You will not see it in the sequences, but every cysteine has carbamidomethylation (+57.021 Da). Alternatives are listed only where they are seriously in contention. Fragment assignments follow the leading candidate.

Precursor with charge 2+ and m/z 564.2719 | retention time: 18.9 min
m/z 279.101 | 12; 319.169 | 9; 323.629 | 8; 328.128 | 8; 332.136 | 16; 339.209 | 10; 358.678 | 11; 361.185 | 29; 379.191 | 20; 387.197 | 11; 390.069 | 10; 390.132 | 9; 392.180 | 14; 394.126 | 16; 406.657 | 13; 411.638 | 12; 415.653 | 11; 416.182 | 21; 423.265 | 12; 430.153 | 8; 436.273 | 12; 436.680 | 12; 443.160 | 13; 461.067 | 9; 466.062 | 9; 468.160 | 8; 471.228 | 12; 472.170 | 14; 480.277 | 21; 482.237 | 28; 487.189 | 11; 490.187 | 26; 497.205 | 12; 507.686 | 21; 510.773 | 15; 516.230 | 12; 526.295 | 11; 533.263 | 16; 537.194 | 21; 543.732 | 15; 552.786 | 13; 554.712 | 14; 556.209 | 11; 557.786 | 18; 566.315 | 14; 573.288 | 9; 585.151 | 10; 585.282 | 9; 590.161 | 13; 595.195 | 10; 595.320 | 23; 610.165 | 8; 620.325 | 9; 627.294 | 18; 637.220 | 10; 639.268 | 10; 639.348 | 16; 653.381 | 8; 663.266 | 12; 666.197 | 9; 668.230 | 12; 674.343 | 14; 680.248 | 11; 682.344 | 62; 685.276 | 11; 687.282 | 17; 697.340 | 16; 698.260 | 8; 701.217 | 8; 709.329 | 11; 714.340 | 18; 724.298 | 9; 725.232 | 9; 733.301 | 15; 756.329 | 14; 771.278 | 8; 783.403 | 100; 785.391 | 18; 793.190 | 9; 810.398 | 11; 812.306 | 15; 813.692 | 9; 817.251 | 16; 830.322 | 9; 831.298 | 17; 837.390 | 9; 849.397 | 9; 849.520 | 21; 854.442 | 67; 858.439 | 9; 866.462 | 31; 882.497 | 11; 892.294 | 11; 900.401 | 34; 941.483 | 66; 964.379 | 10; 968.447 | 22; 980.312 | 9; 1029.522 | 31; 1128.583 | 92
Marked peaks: 319.169 y3, 482.237 y4, 595.320 y5, 682.344 y6, 783.403 y7, 854.442 y8, 941.483 y9
Best candidate: DASATSIYGSR, very strong, 99%
Modified residues: none
Calculated monoisotopic mass: 1126.5255 Da
Matched intensity: 21%
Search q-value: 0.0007
Residues the ladder does not order: D1-A2, G9-R11

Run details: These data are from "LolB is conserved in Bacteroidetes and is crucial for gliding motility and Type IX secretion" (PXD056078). In terms of species, the sample is from Flavobacterium johnsoniae. The digest was prepared with trypsin. MS/MS acquired on timsTOF Pro.